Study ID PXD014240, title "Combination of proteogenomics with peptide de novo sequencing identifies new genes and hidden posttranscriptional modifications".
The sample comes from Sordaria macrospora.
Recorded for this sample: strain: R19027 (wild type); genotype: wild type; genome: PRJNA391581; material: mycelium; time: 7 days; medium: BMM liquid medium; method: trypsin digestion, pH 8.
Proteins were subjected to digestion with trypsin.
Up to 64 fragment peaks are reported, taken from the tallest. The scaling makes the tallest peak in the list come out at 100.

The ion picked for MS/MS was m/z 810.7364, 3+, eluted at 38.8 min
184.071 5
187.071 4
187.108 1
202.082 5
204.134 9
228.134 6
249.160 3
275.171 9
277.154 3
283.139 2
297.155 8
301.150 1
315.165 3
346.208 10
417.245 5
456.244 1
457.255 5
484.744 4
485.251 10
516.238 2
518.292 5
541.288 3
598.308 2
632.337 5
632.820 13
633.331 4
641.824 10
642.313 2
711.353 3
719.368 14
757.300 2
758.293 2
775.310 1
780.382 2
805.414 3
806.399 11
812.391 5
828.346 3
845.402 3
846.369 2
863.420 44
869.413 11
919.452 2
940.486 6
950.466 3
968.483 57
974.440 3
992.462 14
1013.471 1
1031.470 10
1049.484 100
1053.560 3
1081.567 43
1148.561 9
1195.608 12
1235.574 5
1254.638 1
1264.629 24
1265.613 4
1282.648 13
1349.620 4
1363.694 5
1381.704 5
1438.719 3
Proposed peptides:
- YLAHPTEGVLNSVGEGSSNTAAAGK (99%)
Matched intensity: 94%; Bonds covered: 19 of 24; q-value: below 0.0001; Source protein: PCI domain-containing protein (SMACR_06143, A0A8S8ZEF2); Observed mass: 2429.187 Da; Order taken from the database: Y1-L2, A3-H4, P5-E7, G24-K25
Interpreted peaks: 184.071: internal NS-H2O, 187.071: internal EG, 187.108: y2-NH3, 202.082: internal NS, 204.134: y2, 228.134: internal LN, 249.160: a2, 275.171: y3, 277.154: b2, 283.139: internal NSV-H2O, 297.155: internal LNS-H2O, 301.150: internal NSV, 315.165: internal LNS, 346.208: y4, 417.245: y5, 457.255: a4, 484.744: b9²⁺, 485.251: b4, 516.238: y12-H2O²⁺, 518.292: y6, 541.288: b10²⁺, 598.308: b11²⁺, 632.337: y7, 632.820: b12-H2O²⁺, 641.824: b12²⁺, 711.353: b14-NH3²⁺, 719.368: y8, 806.399: y9, 812.391: b7, 845.402: y10-H2O, 863.420: y10, 869.413: b8, 940.486: a9, 950.466: b9-H2O, 968.483: b9, 992.462: y11, 1031.470: y12-H2O, 1049.484: y12, 1081.567: b10, 1148.561: y13, 1195.608: b11, 1235.574: y14, 1254.638: a12, 1264.629: b12-H2O, 1265.613: b12-NH3, 1282.648: b12, 1349.620: y15, 1363.694: b13-H2O, 1381.704: b13, 1438.719: b14